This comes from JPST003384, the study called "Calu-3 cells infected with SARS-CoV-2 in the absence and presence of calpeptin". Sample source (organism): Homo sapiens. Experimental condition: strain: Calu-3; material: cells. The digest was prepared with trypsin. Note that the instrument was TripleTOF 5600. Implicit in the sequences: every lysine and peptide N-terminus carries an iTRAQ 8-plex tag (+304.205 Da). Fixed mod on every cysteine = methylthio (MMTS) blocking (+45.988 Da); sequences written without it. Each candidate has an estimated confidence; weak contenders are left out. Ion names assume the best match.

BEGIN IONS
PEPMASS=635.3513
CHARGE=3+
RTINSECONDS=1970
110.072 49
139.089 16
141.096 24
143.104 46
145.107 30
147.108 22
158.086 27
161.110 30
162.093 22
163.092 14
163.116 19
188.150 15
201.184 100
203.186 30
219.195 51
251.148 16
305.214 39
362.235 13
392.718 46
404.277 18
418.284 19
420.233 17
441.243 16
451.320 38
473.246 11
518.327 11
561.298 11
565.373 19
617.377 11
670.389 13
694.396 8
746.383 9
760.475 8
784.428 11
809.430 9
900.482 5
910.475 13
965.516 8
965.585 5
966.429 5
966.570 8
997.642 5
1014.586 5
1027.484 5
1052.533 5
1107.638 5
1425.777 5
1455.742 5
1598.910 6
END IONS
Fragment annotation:
451.320 → y1 +K
694.396 → y3 +EN
809.430 → y4 +D
910.475 → y5 +T
670.389 → b3 +LHD
784.428 → b4 +N
392.718 → b4^2+
441.243 → b5^2+ +P
110.072 → immonium H
305.214 → cleaved tag
Rank 1: LHDNPLTDENK
Match probability: 0.99
Chemical formula: C68[13C]14H134N22[15N]2O27
Precursor mass error: +3.2 ppm
Explained intensity: 26%
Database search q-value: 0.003
Protein's organism: Homo sapiens
Measured neutral mass: 1903.032 Da